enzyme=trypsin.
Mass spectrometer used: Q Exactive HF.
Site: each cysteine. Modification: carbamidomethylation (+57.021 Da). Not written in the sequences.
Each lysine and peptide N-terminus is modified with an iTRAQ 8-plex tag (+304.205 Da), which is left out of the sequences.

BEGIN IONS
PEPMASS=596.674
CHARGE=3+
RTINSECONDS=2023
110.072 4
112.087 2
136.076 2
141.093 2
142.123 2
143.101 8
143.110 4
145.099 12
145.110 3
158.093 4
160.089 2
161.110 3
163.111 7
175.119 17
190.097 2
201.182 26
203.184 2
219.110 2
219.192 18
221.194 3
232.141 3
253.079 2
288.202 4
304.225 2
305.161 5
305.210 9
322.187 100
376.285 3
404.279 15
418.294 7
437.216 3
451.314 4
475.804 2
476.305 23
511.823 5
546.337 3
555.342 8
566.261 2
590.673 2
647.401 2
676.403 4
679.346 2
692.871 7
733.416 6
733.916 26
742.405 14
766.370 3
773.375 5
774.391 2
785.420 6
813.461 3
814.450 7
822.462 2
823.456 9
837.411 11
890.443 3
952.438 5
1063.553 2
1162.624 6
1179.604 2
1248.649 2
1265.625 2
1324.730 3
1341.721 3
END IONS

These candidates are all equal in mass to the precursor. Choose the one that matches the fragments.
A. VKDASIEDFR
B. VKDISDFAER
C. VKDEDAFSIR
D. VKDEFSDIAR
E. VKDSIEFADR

Answer: A

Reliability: 99%
Peak identities: 175.119 = y1, 322.187 = y2, 437.216 = y3, 219.110 = y3^2+, 566.261 = y4, 679.346 = y5, 766.370 = y6, 837.411 = y7, 952.438 = y8, 692.871 = y9^2+, 404.279 = b1, 476.305 = b3^2+, 511.823 = b4^2+, 555.342 = b5^2+, 676.403 = b7^2+, 733.916 = b8^2+, 158.093 = y1-NH3, 305.161 = y2-NH3, 546.337 = b5-H2O^2+, 376.285 = a1, 590.673 = precursor-H2O^3+, 112.087 = immonium R-NH3, 305.210 = cleaved tag